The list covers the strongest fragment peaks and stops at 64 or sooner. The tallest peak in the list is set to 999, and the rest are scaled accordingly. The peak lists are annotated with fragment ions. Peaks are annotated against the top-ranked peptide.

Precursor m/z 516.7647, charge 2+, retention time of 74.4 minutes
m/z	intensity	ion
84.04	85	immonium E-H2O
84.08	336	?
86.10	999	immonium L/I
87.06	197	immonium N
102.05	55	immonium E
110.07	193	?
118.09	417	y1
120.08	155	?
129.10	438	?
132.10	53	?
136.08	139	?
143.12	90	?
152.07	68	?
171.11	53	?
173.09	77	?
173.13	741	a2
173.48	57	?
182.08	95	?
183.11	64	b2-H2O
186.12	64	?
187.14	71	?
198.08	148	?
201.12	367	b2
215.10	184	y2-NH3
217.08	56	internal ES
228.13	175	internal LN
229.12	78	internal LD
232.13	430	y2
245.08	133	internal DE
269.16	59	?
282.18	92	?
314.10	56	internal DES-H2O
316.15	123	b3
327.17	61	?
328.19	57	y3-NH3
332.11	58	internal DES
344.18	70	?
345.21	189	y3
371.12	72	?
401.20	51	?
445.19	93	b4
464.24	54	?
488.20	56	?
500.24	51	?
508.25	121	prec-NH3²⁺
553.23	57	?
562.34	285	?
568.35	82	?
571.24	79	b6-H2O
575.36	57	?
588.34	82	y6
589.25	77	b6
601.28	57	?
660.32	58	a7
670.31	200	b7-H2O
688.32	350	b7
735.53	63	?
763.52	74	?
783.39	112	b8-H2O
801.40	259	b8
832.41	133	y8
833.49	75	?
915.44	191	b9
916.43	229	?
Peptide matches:
1. SLDESGVLNV | very strong
PTMs: none
Calculated mass: 1031.5135 Da
Mass error: +1.3 ppm
Matched intensity: 63%
Bonds covered: 7 of 9
Source protein: Cytoplasmic dynein 2 intermediate chain 1 (DYNC2I1, Q8WVS4)
Location: 801-810
Protein's organism: Homo sapiens
Order not shown by the fragments: S1-L2, S5-G6

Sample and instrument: Species: Homo sapiens. Data were acquired on peptides that had not been treated with a protease. Note that the data were acquired on Orbitrap Fusion with HCD fragmentation.